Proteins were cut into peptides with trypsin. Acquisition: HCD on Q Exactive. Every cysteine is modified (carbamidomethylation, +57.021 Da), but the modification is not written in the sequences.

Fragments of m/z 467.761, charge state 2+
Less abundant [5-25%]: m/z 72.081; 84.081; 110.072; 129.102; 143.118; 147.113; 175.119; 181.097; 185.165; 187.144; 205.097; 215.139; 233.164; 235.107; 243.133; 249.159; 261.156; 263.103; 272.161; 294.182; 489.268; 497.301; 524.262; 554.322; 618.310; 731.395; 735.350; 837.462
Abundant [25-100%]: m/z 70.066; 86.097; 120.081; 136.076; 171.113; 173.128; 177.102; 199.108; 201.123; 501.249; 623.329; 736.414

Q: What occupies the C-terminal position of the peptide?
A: Arginine [R].

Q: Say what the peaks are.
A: y1 175.119, y3 524.262, y4 623.329, y5 736.414, y6 837.462, b2 199.108, b2-H2O 181.097, b3-H2O 294.182, a2 171.113, internal TI-CO 187.144, internal TI 215.139, immonium P 70.066, immonium V 72.081, immonium L/I 86.097, immonium Y 136.076

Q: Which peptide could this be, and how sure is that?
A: PTIVWYR
P(correct): 0.99